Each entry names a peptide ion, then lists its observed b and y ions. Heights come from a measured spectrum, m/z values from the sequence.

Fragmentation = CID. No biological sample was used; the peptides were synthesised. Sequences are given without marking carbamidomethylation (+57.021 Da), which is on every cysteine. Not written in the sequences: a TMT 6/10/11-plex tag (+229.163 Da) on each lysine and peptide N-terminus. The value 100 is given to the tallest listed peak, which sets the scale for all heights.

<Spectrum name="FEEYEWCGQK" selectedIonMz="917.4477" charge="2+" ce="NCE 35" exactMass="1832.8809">
<mzs>376.276 377.239 504.334 506.281 561.356 635.324 721.386 729.332 798.387 907.466 927.430 1036.508 1113.509 1199.572 1273.540 1328.614 1330.561 1457.657 1458.620</mzs>
<intensities>45 31 10 61 61 96 92 8 70 88 100 53 51 92 35 57 11 48 65</intensities>
<ion>"y1" "b1" "y2" "b2" "y3" "b3" "y4" "y9^2+" "b4" "y5" "b5" "y6" "b6" "y7" "b7" "y8" "b8" "y9" "b9"</ion>
</Spectrum>

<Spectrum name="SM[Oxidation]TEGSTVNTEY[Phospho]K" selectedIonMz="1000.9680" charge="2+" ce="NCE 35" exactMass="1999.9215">
<mzs>317.202 376.276 464.238 531.757 565.285 582.281 619.305 625.797 654.308 694.328 748.348 751.349 769.353 838.381 842.871 849.396 939.429 963.439 1038.497 1062.507 1152.540 1163.555 1250.587 1253.588 1307.608 1382.631 1436.651 1537.698 1625.660 1684.734</mzs>
<intensities>6 30 7 1 15 4 46 1 4 67 10 16 17 27 3 54 50 100 49 39 29 26 17 8 92 30 4 16 11 5</intensities>
<ion>"b1" "y1" "b2" "y6^2+" "b3" "y7^2+" "y2" "y8^2+" "y9^2+" "b4" "y3" "b5" "y11^2+" "b6" "y12^2+" "y4" "b7" "y5" "b8" "y6" "b9" "y7" "y8" "b10" "y9" "b11" "y10" "y11" "b12" "y12"</ion>
</Spectrum>

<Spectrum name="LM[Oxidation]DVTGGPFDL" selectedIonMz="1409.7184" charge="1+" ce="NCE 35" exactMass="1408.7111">
<mzs>490.290 491.250 605.317 704.385 706.341 805.433 862.454 919.476 920.436 1016.528 1067.471 1163.597 1278.624</mzs>
<intensities>1 1 15 12 1 12 11 17 1 1 2 12 100</intensities>
<ion>"b2" "y4" "b3" "b4" "y7" "b5" "b6" "b7" "y9" "b8" "y10" "b9" "b10"</ion>
</Spectrum>

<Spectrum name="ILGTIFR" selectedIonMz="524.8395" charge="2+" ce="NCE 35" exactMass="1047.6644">
<mzs>175.119 322.187 343.254 435.271 456.338 513.360 536.319 593.341 614.407 706.425 727.492 874.560</mzs>
<intensities>29 6 52 25 29 8 5 45 61 100 91 48</intensities>
<ion>"y1" "y2" "b1" "y3" "b2" "b3" "y4" "y5" "b4" "y6" "b5" "b6"</ion>
</Spectrum>

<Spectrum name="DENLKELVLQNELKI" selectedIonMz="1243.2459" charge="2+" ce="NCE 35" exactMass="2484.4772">
<mzs>474.240 489.360 543.840 588.283 602.444 650.879 700.414 701.367 714.437 731.486 756.956 845.529 878.006 893.066 942.528 949.608 973.588 999.070 1006.630 1058.625 1071.151 1086.672 1177.699 1185.740 1187.667 1298.824 1300.751 1399.820 1427.867 1512.904 1640.962 1755.005 1785.125 1884.048 1997.132</mzs>
<intensities>2 7 1 5 11 3 1 3 2 2 1 16 5 10 15 11 17 15 15 9 37 38 100 12 20 17 24 33 13 14 8 3 4 8 3</intensities>
<ion>"b2" "y2" "y7^2+" "b3" "y3" "b7^2+" "b8^2+" "b4" "y10^2+" "y4" "b9^2+" "y5" "b11^2+" "y11^2+" "b12^2+" "y12^2+" "y6" "b13^2+" "y13^2+" "b5" "y14^2+" "y7" "b14^2+" "y8" "b6" "y9" "b7" "b8" "y10" "b9" "b10" "b11" "y11" "b12" "b13"</ion>
</Spectrum>